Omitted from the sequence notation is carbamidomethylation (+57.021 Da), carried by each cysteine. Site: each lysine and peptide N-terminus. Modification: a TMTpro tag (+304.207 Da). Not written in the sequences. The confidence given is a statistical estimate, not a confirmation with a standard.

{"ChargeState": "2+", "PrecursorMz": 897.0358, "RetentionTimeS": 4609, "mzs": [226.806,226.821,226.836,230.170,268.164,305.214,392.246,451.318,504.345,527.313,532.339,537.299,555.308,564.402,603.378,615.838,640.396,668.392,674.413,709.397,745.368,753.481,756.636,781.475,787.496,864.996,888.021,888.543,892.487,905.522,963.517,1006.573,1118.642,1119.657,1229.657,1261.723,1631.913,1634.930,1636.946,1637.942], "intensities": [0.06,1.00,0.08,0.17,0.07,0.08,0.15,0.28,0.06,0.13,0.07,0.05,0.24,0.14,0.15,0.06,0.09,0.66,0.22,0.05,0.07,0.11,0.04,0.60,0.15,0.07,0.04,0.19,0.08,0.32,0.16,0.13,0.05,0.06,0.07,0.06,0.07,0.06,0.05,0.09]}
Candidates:
1) GGLAALTPEDLK [confident, 99%]
Elemental formula: C68[13C]14H139N15[15N]4O24
Precursor mass error: -1.2 ppm
Protein match: Conserved hypothetical iron-regulated protein (Bd2410, Q6MKI0)
Measured neutral mass: 1792.057 Da
Assigned peaks: 451.32 y1, 564.40 y2, 905.52 y5, 1006.57 y6, 1119.66 y7, 1261.72 y9, 532.34 b3, 603.38 b4, 674.41 b5, 787.50 b6, 888.54 b7, 1229.66 b10, 504.35 a3, 888.02 parent-18(2+), 305.21 whole tag

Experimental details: Material from Bdellovibrio bacteriovorus HD100 was analysed. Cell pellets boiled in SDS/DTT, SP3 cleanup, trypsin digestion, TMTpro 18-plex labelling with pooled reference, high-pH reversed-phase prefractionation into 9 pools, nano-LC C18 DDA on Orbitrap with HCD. Sample details: strain: HD100 and K-12 MG1655; material: cell pellet; genotype: wild type; medium: Ca/HEPES buffer. enzyme=trypsin. The spectra were recorded on Orbitrap Fusion Lumos.